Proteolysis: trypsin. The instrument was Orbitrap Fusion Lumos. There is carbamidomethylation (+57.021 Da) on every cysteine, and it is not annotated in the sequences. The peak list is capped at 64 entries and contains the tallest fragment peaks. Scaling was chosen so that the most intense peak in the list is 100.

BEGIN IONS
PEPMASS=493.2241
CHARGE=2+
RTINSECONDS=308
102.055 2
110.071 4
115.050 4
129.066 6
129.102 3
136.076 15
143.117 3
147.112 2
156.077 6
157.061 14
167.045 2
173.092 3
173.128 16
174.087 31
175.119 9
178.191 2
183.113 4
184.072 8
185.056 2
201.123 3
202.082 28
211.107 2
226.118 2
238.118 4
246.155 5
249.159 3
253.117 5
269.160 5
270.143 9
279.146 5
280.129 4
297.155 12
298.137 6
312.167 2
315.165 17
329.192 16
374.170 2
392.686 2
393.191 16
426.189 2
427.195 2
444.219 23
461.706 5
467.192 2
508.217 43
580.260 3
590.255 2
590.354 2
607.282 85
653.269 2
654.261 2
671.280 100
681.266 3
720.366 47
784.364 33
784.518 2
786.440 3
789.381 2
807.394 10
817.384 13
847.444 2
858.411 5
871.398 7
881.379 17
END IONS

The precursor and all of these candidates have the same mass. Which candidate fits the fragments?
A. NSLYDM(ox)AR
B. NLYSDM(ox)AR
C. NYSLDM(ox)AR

NSLYDM(ox)AR (A).

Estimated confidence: very high
Fragment matches:
m/z 175.119: y1
m/z 246.155: y2
m/z 393.191: y3
m/z 508.217: y4
m/z 671.280: y5
m/z 784.364: y6
m/z 392.686: y6++
m/z 871.398: y7
m/z 202.082: b2
m/z 315.165: b3
m/z 329.192: y3-CH4SO
m/z 444.219: y4-CH4SO
m/z 607.282: y5-CH4SO
m/z 653.269: y5-H2O
m/z 720.366: y6-CH4SO
m/z 807.394: y7-CH4SO
m/z 427.195: y7-H2O++
m/z 184.072: b2-H2O
m/z 185.056: b2-NH3
m/z 297.155: b3-H2O
m/z 298.137: b3-NH3
m/z 174.087: a2
m/z 173.128: internal-SL-CO
m/z 183.113: internal-SL-H2O
m/z 201.123: internal-SL
m/z 136.076: immonium Y